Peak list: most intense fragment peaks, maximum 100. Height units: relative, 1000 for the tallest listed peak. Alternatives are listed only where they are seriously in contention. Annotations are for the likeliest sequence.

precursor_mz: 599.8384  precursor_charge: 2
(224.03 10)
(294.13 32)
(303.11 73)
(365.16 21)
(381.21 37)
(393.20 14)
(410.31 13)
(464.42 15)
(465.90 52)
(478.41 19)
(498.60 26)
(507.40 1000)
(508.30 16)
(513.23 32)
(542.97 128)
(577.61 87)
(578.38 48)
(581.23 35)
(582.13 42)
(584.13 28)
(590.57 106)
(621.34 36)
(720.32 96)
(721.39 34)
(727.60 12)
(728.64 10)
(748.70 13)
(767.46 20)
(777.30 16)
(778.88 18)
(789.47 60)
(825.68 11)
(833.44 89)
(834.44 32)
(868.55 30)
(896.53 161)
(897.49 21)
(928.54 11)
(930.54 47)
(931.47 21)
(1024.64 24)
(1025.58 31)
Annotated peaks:
507.40  b4
896.53  b7
303.11  y2
789.47  y6
1025.58  y8-NH3
868.55  a7
897.49  b7 13C
767.46  b6
508.30  b4 13C
410.31  b3
Likeliest peptide: [+57.0215]-VPRPIFEQR
Confidence: low, 55%
Other possibilities: nothing close
Observed mass: 1197.662 Da

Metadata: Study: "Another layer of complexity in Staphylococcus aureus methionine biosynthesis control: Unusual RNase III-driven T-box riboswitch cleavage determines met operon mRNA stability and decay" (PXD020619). Biological source: Staphylococcus aureus subsp. aureus str. Newman. Sample conditions: strain: Newman; material: cells; medium: chemically defined medium without methionine; treatment: methionine addition after methionine deprivation; dose: 10 mM methionine. For digestion, trypsin was used. Low-resolution MS/MS; allow 0.5 m/z on fragment masses.